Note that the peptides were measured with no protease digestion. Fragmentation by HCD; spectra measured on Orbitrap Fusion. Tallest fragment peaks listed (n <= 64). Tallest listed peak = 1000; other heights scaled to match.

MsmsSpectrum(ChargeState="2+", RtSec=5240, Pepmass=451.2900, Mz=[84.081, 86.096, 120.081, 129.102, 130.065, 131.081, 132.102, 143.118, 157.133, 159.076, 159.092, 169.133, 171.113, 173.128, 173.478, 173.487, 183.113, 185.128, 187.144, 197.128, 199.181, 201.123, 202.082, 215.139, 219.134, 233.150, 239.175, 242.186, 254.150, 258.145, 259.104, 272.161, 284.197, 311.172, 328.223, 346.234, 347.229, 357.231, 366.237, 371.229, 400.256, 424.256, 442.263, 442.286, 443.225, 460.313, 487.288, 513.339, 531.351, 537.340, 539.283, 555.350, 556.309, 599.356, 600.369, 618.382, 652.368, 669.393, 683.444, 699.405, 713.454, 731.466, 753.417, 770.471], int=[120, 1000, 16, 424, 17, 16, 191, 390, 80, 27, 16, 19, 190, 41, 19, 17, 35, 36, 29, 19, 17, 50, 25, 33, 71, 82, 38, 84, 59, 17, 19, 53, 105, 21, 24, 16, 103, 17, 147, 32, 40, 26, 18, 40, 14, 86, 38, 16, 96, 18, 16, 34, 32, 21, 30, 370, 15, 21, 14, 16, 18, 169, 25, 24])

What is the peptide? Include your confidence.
{"GLLSALKSL": 0.99}

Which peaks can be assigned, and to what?
132.10 -> y1, 219.13 -> y2, 347.23 -> y3, 460.31 -> y4, 531.35 -> y5, 618.38 -> y6, 731.47 -> y7, 366.24 -> y7²⁺, 171.11 -> b2, 284.20 -> b3, 371.23 -> b4, 442.26 -> b5, 555.35 -> b6, 683.44 -> b7, 770.47 -> b8, 201.12 -> y2-H2O, 513.34 -> y5-H2O, 600.37 -> y6-H2O, 713.45 -> y7-H2O, 357.23 -> y7-H2O²⁺, 424.26 -> b5-H2O, 537.34 -> b6-H2O, 143.12 -> a2, 442.29 -> precursor-H2O²⁺, 131.08 -> internal SA-CO, 157.13 -> internal AL-CO, 159.08 -> internal SA, 185.13 -> internal AL, 242.19 -> internal LK, 254.15 -> internal LSA-H2O, 272.16 -> internal LSA, 400.26 -> internal SALK, 84.08 -> immonium K-NH3, 86.10 -> immonium L/I

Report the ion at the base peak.
The peak at m/z 86.096 belongs to immonium L/I, i.e. the immonium ion of leucine or isoleucine.

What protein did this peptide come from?
Conserved oligomeric Golgi complex subunit 7 (COG7, P83436), residues 420 to 428.

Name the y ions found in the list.
y1, y2, y3, y4, y5, y6 and y7.

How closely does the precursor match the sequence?
The error is +1.1 ppm relative to the theoretical m/z of 451.2895.